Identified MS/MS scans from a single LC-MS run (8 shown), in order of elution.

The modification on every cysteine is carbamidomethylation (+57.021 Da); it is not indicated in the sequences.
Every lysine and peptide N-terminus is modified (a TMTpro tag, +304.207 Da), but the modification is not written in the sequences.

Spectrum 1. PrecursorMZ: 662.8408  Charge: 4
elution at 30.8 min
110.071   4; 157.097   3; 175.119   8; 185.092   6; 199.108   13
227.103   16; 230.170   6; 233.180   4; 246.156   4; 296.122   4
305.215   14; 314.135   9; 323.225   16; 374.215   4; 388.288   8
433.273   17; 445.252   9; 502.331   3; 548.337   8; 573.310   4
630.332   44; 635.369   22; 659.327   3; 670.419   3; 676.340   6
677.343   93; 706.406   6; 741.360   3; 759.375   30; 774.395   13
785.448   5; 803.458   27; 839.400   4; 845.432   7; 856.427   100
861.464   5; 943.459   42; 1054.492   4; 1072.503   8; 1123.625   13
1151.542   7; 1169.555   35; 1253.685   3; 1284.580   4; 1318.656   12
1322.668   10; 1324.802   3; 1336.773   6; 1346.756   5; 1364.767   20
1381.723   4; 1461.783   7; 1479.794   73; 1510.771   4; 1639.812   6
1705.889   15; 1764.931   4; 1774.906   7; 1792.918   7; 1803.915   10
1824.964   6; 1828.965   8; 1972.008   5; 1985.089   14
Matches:
#1 QEDPASKDPESPEGQAQAR (99%)
Mass error: +0.2 ppm
Matched intensity: 84%
Backbone bonds with an ion: 16 of 18
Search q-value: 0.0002
Annotated peaks: 157.097 SP-CO internal; 175.119 y(1); 185.092 SP internal; 199.108 PE-CO internal; 227.103 PE internal; 246.156 y(2); 296.122 PES-H2O internal; 305.215 whole tag; 314.135 PES internal; 374.215 y(3); 433.273 b(1); 445.252 y(4); 548.337 KD internal; 573.310 y(5); 630.332 y(6); 635.369 SKD internal; 659.327 b(3)-H2O; 677.343 b(3); 706.406 ASKD internal; 741.360 y(7)-H2O; 759.375 y(7); 774.395 b(4); 803.458 PASKD internal; 839.400 y(8)-NH3; 845.432 b(5); 856.427 y(8); 943.459 y(9); 1054.492 y(10)-H2O; 1072.503 y(10); 1151.542 y(11)-H2O; 1169.555 y(11); 1284.580 y(12); 1336.773 a(7); 1346.756 b(7)-H2O; 1364.767 b(7); 1461.783 b(8)-H2O; 1479.794 b(8); 1705.889 b(10); 1764.931 a(11); 1774.906 b(11)-H2O; 1792.918 b(11); 1803.915 y(14); 1972.008 y(16)

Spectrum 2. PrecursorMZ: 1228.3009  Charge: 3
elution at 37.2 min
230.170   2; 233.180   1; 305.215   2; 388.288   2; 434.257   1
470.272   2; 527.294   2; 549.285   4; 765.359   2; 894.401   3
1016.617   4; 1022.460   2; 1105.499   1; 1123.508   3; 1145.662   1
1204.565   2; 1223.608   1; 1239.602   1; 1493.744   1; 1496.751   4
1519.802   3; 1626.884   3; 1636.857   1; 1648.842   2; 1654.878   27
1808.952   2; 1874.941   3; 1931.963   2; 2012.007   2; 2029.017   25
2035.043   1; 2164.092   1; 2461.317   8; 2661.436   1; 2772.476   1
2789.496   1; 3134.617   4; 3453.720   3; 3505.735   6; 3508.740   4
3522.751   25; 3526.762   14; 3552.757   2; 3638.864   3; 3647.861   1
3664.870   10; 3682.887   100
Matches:
#1 EDSEEQTVKPGPEEGTSEEGKGPPTR (99%)
Mass error: +0.5 ppm
Matched intensity: 73%
Backbone bonds with an ion: 16 of 25
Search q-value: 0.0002
Annotated peaks: 305.215 whole tag; 434.257 b(1); 470.272 y(4); 527.294 y(5); 549.285 b(2); 765.359 b(4); 894.401 b(5); 1016.617 y(7); 1022.460 b(6); 1105.499 b(7)-H2O; 1123.508 b(7); 1145.662 y(8); 1204.565 b(8)-H2O; 1519.802 y(12); 1626.884 a(9); 1636.857 b(9)-H2O; 1648.842 y(13); 1654.878 b(9); 1808.952 b(11); 1874.941 y(15); 1931.963 y(16); 2012.007 y(17)-NH3; 2029.017 y(17); 2035.043 b(13); 2164.092 b(14); 2461.317 y(18); 2661.436 y(20); 2772.476 y(21)-NH3; 2789.496 y(21); 3134.617 y(24); 3682.887 precursor

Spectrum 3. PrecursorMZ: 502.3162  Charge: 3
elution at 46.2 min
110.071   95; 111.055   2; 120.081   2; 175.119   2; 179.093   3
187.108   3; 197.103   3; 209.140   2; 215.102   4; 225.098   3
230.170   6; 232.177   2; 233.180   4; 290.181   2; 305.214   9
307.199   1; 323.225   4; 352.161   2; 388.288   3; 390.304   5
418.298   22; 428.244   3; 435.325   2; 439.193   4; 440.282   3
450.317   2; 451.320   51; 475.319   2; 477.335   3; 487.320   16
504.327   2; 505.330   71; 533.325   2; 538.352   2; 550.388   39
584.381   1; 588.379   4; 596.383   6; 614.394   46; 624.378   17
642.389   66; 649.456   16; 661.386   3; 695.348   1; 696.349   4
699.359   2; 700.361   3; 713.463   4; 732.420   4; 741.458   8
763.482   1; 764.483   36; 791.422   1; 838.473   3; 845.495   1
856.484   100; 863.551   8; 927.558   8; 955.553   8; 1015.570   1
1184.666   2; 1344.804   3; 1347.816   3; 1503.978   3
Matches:
#1 LSHVDVVK (99%)
Mass error: -0.2 ppm
Matched intensity: 88%
Backbone bonds with an ion: 7 of 7
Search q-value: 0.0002
Annotated peaks: 110.071 immonium H; 187.108 VD-CO internal; 197.103 SH-CO internal; 215.102 VD internal; 225.098 SH internal; 305.214 whole tag; 352.161 HVD internal; 390.304 a(1); 418.298 b(1); 439.193 SHVD internal; 451.320 y(1); 477.335 a(2); 487.320 b(2)-H2O; 505.330 b(2); 550.388 y(2); 614.394 a(3); 624.378 b(3)-H2O; 642.389 b(3); 649.456 y(3); 713.463 a(4); 741.458 b(4); 764.483 y(4); 838.473 b(5)-H2O; 856.484 b(5); 863.551 y(5); 927.558 a(6); 955.553 b(6)

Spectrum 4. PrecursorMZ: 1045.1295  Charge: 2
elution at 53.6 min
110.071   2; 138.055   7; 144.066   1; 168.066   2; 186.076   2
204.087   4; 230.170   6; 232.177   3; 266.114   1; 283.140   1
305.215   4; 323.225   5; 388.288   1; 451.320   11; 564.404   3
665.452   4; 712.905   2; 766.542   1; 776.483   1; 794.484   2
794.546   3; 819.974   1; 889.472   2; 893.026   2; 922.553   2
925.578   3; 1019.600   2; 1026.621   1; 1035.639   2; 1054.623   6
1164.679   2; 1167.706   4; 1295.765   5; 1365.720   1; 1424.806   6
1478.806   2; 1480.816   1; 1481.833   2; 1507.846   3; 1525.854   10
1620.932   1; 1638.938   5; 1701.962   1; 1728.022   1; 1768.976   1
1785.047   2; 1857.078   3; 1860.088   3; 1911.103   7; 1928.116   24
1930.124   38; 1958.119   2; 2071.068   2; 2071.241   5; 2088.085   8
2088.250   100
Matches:
#1 GKMELQETIK (99%)
Mass error: +0.5 ppm
Matched intensity: 24%
Backbone bonds with an ion: 8 of 9
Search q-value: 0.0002
Annotated peaks: 305.215 whole tag; 451.320 y(1); 564.404 y(2); 665.452 y(3); 712.905 b(7)++; 766.542 a(2); 776.483 y(4)-H2O; 819.974 b(9)++; 922.553 y(5); 925.578 b(3); 1026.621 a(4); 1035.639 y(6); 1054.623 b(4); 1164.679 y(7); 1167.706 b(5); 1295.765 b(6); 1424.806 b(7); 1507.846 b(8)-H2O; 1525.854 b(8); 1620.932 b(9)-H2O; 1638.938 b(9); 1728.022 y(9)

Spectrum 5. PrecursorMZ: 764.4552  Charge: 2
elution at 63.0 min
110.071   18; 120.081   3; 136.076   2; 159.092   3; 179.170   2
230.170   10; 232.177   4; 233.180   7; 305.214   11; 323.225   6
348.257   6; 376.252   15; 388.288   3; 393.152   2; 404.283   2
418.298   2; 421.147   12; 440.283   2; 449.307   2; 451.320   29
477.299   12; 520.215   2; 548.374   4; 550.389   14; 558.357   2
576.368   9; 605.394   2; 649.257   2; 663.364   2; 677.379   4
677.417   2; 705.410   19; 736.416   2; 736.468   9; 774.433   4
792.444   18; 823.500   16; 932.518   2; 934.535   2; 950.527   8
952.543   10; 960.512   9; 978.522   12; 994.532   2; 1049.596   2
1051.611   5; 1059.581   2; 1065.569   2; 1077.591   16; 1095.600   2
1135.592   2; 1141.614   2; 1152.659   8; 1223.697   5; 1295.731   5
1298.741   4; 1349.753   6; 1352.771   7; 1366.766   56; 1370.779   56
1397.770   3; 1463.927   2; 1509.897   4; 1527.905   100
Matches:
#1 ATVESWVK (99%)
Mass error: +0.3 ppm
Matched intensity: 59%
Backbone bonds with an ion: 7 of 7
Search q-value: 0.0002
Annotated peaks: 159.092 immonium W; 305.214 whole tag; 348.257 a(1); 376.252 b(1); 449.307 a(2); 451.320 y(1); 477.299 b(2); 548.374 a(3); 550.389 y(2); 558.357 b(3)-H2O; 576.368 b(3); 677.417 a(4); 705.410 b(4); 736.468 y(3); 774.433 b(5)-H2O; 792.444 b(5); 823.500 y(4); 934.535 y(5)-H2O; 950.527 a(6); 952.543 y(5); 960.512 b(6)-H2O; 978.522 b(6); 1049.596 a(7); 1051.611 y(6); 1059.581 b(7)-H2O; 1077.591 b(7); 1152.659 y(7); 1527.905 precursor

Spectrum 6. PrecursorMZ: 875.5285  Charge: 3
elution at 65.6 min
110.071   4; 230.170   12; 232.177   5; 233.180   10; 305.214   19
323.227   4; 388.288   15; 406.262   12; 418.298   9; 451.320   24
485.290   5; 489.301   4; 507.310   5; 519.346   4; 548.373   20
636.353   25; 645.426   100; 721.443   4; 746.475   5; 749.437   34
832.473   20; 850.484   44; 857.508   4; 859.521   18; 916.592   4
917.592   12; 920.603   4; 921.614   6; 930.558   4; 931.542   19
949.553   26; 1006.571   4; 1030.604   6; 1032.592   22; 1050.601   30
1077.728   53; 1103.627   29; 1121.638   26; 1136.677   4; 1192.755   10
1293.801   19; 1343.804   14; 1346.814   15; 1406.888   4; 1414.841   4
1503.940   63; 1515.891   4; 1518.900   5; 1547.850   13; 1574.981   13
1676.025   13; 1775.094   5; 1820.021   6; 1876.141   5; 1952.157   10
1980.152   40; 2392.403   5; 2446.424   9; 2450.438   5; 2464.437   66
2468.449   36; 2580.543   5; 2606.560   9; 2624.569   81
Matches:
#1 TTELTVTAPLTDKPPK (99%)
Mass error: +0.7 ppm
Matched intensity: 73%
Backbone bonds with an ion: 15 of 15
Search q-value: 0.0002
Annotated peaks: 305.214 whole tag; 406.262 b(1); 451.320 y(1); 489.301 b(2)-H2O; 507.310 b(2); 548.373 y(2); 636.353 b(3); 645.426 y(3); 721.443 a(4); 749.437 b(4); 832.473 b(5)-H2O; 850.484 b(5); 859.521 PLTDK internal; 931.542 b(6)-H2O; 949.553 b(6); 1032.592 b(7)-H2O; 1050.601 b(7); 1077.728 y(4); 1103.627 b(8)-H2O; 1121.638 b(8); 1192.755 y(5); 1293.801 y(6); 1406.888 y(7); 1503.940 y(8); 1547.850 b(12); 1574.981 y(9); 1676.025 y(10); 1775.094 y(11); 1876.141 y(12); 1952.157 a(13); 1980.152 b(13); 2624.569 precursor

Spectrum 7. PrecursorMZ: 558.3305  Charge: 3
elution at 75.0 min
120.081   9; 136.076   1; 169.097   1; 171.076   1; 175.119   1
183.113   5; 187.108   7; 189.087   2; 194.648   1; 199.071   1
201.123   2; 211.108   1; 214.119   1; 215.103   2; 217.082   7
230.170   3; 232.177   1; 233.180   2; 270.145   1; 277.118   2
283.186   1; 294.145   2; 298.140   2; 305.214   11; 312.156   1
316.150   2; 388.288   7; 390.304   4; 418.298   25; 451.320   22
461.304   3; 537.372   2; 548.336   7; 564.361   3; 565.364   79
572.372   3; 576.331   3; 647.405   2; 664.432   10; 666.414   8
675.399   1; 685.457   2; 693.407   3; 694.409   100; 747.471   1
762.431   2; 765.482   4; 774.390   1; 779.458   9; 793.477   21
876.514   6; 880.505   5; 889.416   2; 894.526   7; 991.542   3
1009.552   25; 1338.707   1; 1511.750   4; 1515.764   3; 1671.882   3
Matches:
#1 LFEVTDVNK (99%)
Mass error: +0.2 ppm
Matched intensity: 87%
Backbone bonds with an ion: 8 of 8
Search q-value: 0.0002
Annotated peaks: 120.081 immonium F; 183.113 VT-H2O internal; 187.108 DV-CO internal; 189.087 TD-CO internal; 199.071 TD-H2O internal; 201.123 VT internal; 214.119 VN internal; 215.103 DV internal; 217.082 TD internal; 277.118 FE internal; 283.186 y(2)++; 298.140 VTD-H2O internal; 305.214 whole tag; 316.150 VTD internal; 390.304 a(1); 418.298 b(1); 451.320 y(1); 537.372 a(2); 548.336 y(2)-NH3; 565.364 b(2); 647.405 y(3)-NH3; 664.432 y(3); 666.414 a(3); 694.409 b(3); 762.431 y(4)-NH3; 765.482 a(4); 779.458 y(4); 793.477 b(4); 876.514 b(5)-H2O; 880.505 y(5); 894.526 b(5); 991.542 b(6)-H2O; 1009.552 b(6)

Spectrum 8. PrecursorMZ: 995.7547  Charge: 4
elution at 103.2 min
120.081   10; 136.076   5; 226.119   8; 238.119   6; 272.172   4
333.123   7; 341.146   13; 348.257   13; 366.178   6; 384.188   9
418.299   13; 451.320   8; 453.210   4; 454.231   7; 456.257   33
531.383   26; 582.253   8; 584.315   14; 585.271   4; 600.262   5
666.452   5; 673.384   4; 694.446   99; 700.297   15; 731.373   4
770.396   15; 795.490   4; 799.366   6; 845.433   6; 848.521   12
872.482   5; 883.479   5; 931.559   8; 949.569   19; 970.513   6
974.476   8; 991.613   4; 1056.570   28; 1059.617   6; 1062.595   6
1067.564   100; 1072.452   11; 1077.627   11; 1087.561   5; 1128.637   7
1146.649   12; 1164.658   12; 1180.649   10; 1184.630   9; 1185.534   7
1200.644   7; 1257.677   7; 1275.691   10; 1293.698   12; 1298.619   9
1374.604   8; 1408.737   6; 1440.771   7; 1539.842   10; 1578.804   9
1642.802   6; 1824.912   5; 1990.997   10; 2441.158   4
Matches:
#1 IIYPGTQSEFVPQDLMDVSM[Oxidation]NNLPSLWQPSPR (90%)
#2 IIYPGTQSEFVPQDLM[Oxidation]DVSMNNLPSLWQPSPR (10%)
Mass error: +1.9 ppm
Matched intensity: 72%
Backbone bonds with an ion: 20 of 31
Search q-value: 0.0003
Annotated peaks for the leading candidate: 120.081 immonium F; 136.076 immonium Y; 226.119 PQ internal; 272.172 y(2); 341.146 PQD internal; 384.188 PGTQ internal; 418.299 b(1); 454.231 PQDL internal; 456.257 y(4); 531.383 b(2); 584.315 y(5); 585.271 PQDLM internal; 600.262 PGTQSE internal; 666.452 a(3); 694.446 b(3); 700.297 PQDLMD internal; 770.396 y(6); 848.521 b(5); 883.479 y(7); 931.559 b(6)-H2O; 949.569 b(6); 970.513 y(8); 1059.617 b(7)-H2O; 1067.564 y(9); 1077.627 b(7); 1146.649 b(8)-H2O; 1164.658 b(8); 1180.649 y(10); 1275.691 b(9)-H2O; 1293.698 b(9); 1408.737 y(12); 1440.771 b(10); 1539.842 b(11); 1578.804 y(14)-CH4SO; 1642.802 y(14); 2441.158 y(21)

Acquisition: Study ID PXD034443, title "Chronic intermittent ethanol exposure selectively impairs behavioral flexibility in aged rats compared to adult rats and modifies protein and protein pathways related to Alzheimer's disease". Taxonomy: Rattus norvegicus. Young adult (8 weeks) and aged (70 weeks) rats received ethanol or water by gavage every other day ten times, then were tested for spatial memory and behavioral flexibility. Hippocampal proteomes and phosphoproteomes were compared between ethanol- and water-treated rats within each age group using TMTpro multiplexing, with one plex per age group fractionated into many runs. The sample: material: hippocampus; time: aged (70 weeks old at start); tmt mix: ethanol gavage and water gavage rats; fraction: 8. The protease used was trypsin. The mass spectrometer used for acquisition was Q Exactive HF.